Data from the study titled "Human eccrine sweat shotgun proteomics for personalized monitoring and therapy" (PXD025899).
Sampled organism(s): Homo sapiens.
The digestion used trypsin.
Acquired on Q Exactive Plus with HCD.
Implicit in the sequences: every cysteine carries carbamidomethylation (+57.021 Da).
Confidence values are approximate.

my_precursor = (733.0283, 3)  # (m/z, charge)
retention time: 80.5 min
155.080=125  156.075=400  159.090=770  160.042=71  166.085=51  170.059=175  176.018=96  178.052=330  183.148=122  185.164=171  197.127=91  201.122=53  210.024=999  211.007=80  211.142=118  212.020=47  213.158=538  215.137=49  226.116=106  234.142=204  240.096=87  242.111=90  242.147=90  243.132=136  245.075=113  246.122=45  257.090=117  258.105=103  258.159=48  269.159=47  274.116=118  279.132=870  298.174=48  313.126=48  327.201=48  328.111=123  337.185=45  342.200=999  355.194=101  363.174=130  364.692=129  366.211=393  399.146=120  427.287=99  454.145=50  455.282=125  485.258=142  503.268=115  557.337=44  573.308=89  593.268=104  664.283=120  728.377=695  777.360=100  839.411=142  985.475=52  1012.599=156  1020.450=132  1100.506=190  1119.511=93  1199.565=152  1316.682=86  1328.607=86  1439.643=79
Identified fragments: y(1) (156.075), y(2) (269.159), y(3) (366.211), y(4) (503.268), y(6) (728.377), y(6)^2 (364.692), y(8) (985.475), y(9) (1100.506), y(10) (1199.565), y(11) (1328.607), b(2) (274.116), y(4)-18 (485.258), y(7)-17 (839.411), y(12)-17 (1439.643), b(3)-18 (313.126), a(2) (246.122), int. SGP (242.111), int. PLS (298.174), int. SGPL (355.194), int. PQH (363.174), int. PQHPL (573.308), W immonium (159.090)
Likeliest peptide: WSGPLSLQEVDEQPQHPLH (high)
Mods: none
Calculated monoisotopic mass: 2196.0600 Da
Matched intensity: 35%
Backbone bonds with an ion: 10 of 18
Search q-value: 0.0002
Source protein: Phosphatidylethanolamine-binding protein 1 (PEBP1, P30086)
Location: 8-26
Organism: Homo sapiens
Observed mass: 2196.063 Da
Order not fixed by the main ion series: W1-S2, G3-Q8, E12-Q13, P14-Q15